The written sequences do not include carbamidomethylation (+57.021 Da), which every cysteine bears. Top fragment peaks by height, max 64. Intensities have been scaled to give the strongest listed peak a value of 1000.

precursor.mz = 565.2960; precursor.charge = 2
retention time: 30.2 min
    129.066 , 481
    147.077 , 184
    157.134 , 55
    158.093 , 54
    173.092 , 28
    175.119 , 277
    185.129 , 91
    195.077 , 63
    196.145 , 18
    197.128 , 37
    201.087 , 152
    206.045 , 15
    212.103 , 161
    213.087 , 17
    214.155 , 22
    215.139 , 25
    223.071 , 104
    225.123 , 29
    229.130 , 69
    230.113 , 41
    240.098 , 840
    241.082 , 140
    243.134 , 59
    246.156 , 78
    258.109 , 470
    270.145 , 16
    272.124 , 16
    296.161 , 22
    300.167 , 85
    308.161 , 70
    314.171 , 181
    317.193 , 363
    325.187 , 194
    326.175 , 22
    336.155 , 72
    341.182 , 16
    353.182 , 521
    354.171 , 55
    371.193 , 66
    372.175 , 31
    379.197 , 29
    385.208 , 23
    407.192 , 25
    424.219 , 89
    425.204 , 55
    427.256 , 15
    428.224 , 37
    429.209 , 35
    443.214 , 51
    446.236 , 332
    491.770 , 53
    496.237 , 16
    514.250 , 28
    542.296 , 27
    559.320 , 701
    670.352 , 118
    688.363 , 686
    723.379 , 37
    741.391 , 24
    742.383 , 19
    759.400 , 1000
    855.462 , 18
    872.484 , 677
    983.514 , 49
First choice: EQLAELEAAR
How sure: almost certain
Not ruled out: none
Chemical formula: C47H80N14O18
Share of listed intensity explained: 82%
Cleavages seen: 8 of 9
Residues the ladder does not order: E1-Q2
Fragment ions: y1 (175.119); y2 (246.156); y3 (317.193); y4 (446.236); y5 (559.320); y6 (688.363); y7 (759.400); y8 (872.484); b2 (258.109); b3 (371.193); y1-NH3 (158.093); y2-NH3 (229.130); y3-NH3 (300.167); y4-H2O (428.224); y4-NH3 (429.209); y5-NH3 (542.296); y6-H2O (670.352); y7-H2O (741.391); y8-NH3 (855.462); y9-NH3 (983.514); y9-H2O²⁺ (491.770); b2-H2O (240.098); b2-NH3 (241.082); b3-H2O (353.182); b4-H2O (424.219); b4-NH3 (425.204); a2 (230.113); internal LA-CO (157.134); internal AE-CO (173.092); internal LA (185.129); internal AE (201.087); internal EL-CO (215.139); internal EL-H2O (225.123); internal EL (243.134); internal EAA (272.124); internal LAE-H2O (296.161); internal LAE (314.171); internal ELE (372.175); internal LEAA (385.208); internal LAEL (427.256); internal AELE (443.214)

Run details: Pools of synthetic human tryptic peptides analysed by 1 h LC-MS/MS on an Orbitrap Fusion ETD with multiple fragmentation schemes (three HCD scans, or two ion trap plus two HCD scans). Recorded for this sample: run type: standard. Method used for fragmentation: HCD. Material: synthetic peptides.